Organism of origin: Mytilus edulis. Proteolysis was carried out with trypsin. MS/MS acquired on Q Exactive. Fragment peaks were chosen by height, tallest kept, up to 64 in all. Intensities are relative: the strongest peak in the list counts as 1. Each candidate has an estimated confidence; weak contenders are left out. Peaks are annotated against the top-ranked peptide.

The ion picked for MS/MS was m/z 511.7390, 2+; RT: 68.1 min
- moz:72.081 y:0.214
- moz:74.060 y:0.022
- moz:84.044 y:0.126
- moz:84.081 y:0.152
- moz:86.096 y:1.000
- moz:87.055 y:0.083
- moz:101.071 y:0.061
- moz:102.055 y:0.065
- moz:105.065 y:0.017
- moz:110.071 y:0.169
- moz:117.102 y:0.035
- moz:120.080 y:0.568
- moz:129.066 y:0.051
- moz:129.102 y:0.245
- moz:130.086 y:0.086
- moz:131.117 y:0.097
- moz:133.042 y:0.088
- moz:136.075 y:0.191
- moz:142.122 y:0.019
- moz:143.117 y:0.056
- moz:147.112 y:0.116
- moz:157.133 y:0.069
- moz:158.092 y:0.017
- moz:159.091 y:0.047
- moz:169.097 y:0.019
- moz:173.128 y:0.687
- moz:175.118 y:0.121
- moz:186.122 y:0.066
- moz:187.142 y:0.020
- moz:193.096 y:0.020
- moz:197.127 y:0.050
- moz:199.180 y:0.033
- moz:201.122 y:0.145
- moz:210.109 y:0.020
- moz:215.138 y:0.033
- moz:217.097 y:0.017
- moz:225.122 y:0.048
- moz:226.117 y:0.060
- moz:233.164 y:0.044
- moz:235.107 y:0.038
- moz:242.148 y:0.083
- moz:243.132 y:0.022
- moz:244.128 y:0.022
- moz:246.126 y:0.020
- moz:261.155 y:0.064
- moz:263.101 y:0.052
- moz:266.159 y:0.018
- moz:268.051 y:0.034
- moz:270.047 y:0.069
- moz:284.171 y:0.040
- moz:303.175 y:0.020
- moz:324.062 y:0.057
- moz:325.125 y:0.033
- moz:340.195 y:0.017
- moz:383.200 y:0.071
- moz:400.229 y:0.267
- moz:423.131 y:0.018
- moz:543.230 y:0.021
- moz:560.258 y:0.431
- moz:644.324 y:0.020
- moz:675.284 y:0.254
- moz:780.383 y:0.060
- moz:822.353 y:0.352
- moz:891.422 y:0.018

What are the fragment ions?
86.096 immonium L/I
101.071 int GA-CO
120.080 immonium F
129.066 int GA
133.042 immonium C(cam)
158.092 y1-NH3
173.128 a2
175.118 y1
201.122 b2
226.117 int PGA
235.107 int FD-CO
263.101 int FD
303.175 y3
383.200 y4-NH3
400.229 y4
423.131 int FDC(+57.02)
543.230 y5-NH3
560.258 y5
675.284 y6
822.353 y7

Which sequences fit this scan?
SLFDC(+57.02)PGAR
Conf.: 0.99

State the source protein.
SRCR domain-containing protein (MEDL_37371, A0A8S3T0M2), residues 228 to 236.